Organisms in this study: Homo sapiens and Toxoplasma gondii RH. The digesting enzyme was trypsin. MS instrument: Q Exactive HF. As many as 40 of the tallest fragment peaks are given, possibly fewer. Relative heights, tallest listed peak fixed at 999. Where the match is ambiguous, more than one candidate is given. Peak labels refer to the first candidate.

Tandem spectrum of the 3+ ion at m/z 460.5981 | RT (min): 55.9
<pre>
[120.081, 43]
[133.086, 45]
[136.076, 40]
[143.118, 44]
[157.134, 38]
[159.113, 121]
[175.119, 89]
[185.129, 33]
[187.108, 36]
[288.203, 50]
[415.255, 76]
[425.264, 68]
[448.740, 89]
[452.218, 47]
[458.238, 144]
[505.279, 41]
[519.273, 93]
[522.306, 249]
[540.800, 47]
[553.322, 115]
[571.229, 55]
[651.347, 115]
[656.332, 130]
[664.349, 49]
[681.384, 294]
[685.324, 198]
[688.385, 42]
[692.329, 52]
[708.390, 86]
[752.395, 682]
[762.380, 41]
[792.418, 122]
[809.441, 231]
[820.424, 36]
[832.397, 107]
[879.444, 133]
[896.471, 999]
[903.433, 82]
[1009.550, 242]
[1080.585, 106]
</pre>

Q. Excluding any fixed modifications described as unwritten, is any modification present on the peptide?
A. Modifications to report: none.

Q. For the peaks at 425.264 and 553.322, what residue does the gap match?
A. For a gap of 128.058, the match is glutamine (Q), with residue mass 128.059.

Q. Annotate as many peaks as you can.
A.
- y1 +R, 175.119
- y2 +I, 288.203
- y3 +H, 425.264
- y4 +Q, 553.322
- y5 +Q, 681.384
- y6 +Q, 809.441
- y7 +S, 896.471
- y7++, 448.740
- y8 +L, 1009.550
- y8++, 505.279
- y9 +A, 1080.585
- y9++, 540.800
- b2 +SV, 187.108
- y5-NH3, 664.349
- y6-NH3, 792.418
- y7-NH3, 879.444
- a2, 159.113
- int. IA-CO, 157.134
- int. IA, 185.129

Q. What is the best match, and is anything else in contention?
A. SVIALSQQQHIR (0.99)